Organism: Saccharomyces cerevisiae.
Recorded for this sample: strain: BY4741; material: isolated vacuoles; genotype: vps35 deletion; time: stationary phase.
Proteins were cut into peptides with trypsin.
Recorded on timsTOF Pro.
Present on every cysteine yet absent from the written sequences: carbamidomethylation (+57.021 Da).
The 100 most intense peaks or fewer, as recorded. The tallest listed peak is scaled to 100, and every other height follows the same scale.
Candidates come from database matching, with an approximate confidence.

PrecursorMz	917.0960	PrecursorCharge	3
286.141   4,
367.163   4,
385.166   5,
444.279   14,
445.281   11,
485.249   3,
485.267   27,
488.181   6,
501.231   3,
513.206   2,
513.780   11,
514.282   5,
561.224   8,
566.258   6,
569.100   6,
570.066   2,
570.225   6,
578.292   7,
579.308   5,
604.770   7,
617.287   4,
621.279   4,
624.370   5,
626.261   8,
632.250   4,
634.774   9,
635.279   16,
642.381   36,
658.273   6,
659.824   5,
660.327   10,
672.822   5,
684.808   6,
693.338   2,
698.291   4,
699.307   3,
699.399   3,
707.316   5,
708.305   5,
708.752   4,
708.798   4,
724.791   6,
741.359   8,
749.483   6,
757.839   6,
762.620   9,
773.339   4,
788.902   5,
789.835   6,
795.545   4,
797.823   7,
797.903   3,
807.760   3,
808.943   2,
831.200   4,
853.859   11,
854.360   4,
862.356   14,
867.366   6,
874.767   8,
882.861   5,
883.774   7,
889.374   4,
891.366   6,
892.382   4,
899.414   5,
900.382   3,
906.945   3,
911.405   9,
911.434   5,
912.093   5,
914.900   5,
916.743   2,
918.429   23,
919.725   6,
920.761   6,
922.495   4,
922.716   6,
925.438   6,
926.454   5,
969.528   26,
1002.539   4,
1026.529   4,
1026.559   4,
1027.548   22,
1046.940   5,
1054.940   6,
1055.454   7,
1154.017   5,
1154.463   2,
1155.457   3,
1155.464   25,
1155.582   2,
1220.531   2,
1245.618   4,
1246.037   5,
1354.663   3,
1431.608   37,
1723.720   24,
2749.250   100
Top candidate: TAHNTNENGSELYYEGPETPTPSLK
Match probability: 90%
Next best: none
PTMs: none
Formula: C118H177N31O45
Calculated mass: 2748.2515 Da
Error: +5.3 ppm
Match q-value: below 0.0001
Annotation: 444.279 = y4, 642.381 = y6, 969.528 = y9, 485.267 = y9++, 1026.559 = y10, 513.780 = y10++, 1155.582 = y11, 578.292 = y11++, 659.824 = y12++, 741.359 = y13++, 797.903 = y14++, 1155.464 = b11, 634.774 = b12++, 1431.608 = b13, 1723.720 = b15, 862.356 = b15++, 624.370 = y6-H2O, 788.902 = y14-H2O++, 925.438 = y17-H2O++, 621.279 = b6-H2O, 626.261 = b12-NH3++, 707.316 = b13-H2O++, 853.859 = b15-NH3++, 911.405 = parent-NH3+++, 2749.250 = parent, 286.141 = int TPS, 514.282 = y10++ isotope, 854.360 = b15-NH3++ isotope